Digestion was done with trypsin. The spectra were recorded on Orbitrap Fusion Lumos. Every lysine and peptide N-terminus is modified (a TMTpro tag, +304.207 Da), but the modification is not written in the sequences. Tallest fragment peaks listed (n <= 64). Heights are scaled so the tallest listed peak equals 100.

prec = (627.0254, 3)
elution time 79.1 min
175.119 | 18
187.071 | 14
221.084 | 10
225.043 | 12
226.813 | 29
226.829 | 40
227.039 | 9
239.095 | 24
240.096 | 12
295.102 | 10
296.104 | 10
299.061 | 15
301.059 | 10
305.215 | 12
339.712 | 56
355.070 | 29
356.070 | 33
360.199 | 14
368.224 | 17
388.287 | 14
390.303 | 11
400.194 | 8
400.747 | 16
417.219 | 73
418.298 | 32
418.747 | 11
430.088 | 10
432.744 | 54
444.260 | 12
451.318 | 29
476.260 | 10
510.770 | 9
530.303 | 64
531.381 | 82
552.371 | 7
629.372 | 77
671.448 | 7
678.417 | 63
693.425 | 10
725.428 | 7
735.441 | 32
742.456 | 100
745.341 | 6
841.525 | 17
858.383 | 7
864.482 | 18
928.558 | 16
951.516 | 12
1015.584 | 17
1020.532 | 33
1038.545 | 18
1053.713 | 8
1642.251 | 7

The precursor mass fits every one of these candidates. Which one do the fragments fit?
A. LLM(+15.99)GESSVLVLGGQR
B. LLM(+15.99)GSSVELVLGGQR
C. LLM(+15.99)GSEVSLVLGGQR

The answer is LLM(+15.99)GESSVLVLGGQR, option A. Number of matched b and y ions: 16 for A, 10 for B and 12 for C.

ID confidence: 0.99
Explained peaks: y7 = 742.456 | b2 = 531.381 | y6 = 629.372 | y4 = 417.219 | y5 = 530.303 | b3 = 678.417 | b7-H2O = 1020.532 | b4 = 735.441 | b1 = 418.298 | b7 = 1038.545 | b5 = 864.482 | y1 = 175.119 | y8 = 841.525 | y10 = 1015.584 | y9 = 928.558 | y3 = 360.199 | int(GE) = 187.071 | whole tag = 305.215 | b6 = 951.516 | a1 = 390.303 | y4-NH3 = 400.194 | y7-NH3 = 725.428